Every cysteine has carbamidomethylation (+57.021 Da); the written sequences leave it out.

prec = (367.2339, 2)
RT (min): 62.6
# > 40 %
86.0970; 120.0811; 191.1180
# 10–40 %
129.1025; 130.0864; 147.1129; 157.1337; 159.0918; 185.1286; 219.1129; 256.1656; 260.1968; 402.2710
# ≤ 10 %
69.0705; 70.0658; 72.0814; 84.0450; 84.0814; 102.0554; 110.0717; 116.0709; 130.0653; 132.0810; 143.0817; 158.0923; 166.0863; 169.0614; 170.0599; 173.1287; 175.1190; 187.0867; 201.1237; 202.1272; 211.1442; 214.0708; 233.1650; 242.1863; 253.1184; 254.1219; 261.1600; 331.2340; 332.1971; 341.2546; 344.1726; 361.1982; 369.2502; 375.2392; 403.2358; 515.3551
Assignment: AFIAAIK
Estimated probability: 99%
Mods: none
Precursor error: -0.2 ppm
Intensity explained: 83%
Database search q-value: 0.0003
Observed mass: 732.453 Da
Order not shown by the fragments: A1-F2
Interpreted peaks: 147.1129 -> y1 +K | 260.1968 -> y2 +I | 331.2340 -> y3 +A | 402.2710 -> y4 +A | 515.3551 -> y5 +I | 219.1129 -> b2 +AF | 332.1971 -> b3 +I | 403.2358 -> b4 +A | 129.1025 -> y1-H2O | 130.0864 -> y1-NH3 | 242.1863 -> y2-H2O | 191.1180 -> a2 | 375.2392 -> a4 | 143.0817 -> int. AA | 157.1337 -> int. IA-CO | 185.1286 -> int. IA | 233.1650 -> int. FI-CO | 256.1656 -> int. IAA | 261.1600 -> int. FI | 369.2502 -> int. IAAI | 84.0814 -> imm(K-NH3) | 86.0970 -> imm(L/I) | 120.0811 -> imm(F)

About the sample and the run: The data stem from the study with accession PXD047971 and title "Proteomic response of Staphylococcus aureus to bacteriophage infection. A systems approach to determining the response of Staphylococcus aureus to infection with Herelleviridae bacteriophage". The material is from Staphylococcus aureus. Recorded for this sample: strain: SA191REV (sequence type 239); material: cells; medium: LB. Protease for the digest: trypsin. For these measurements the instrument was Q Exactive HF.